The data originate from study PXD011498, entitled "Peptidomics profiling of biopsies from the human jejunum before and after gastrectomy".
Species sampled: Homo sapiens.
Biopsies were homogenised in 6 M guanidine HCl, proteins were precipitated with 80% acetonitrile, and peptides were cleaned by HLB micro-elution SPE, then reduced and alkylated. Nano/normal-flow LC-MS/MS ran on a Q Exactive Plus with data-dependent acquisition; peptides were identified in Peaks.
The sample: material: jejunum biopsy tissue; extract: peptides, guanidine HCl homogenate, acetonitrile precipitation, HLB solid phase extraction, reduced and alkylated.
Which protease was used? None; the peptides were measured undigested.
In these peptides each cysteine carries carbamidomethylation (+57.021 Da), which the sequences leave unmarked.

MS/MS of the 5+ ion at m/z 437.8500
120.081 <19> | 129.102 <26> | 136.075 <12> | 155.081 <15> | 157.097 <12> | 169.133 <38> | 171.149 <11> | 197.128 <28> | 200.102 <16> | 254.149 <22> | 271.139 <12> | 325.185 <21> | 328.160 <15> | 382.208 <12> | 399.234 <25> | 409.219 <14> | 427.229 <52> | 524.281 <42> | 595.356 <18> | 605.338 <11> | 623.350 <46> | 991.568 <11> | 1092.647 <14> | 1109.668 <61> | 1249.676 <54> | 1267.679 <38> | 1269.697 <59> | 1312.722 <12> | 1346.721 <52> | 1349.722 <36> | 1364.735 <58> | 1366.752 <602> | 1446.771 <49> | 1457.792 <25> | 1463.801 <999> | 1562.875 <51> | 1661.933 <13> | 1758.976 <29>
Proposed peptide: VGAAAGPVVPPCPGRIRHFKV (prob. 90%)
Elemental formula: C99H161N31O23S
Monoisotopic mass: 2184.2102 Da
Mass error: +1.5 ppm
Intensity explained: 87%
Bond coverage: 9 of 20
From protein: Alpha-2-HS-glycoprotein (AHSG, P02765)
Location: 347-367
Organism: Homo sapiens
Observed mass: 2184.214 Da
Order not shown by the fragments: V1-G2, A3-G6, P13-H18, F19-V21
Marked peaks: 1463.801 = y12, 1366.752 = y11, 1109.668 = y9, 1269.697 = y10, 427.229 = b6, 1562.875 = y13, 1446.771 = y12-NH3, 623.350 = b8, 524.281 = b7, 1349.722 = y11-NH3, 1758.976 = y15, 197.128 = y3^2, 129.102 = a2, 399.234 = a6, 254.149 = GPV internal, 325.185 = AGPV internal, 120.081 = imm F, 595.356 = a8, 200.102 = GAA internal, 155.081 = GP internal, 1092.647 = y9-NH3, 409.219 = b6-H2O, 1661.933 = y14, 271.139 = GAAA internal, 157.097 = b2, 605.338 = b8-H2O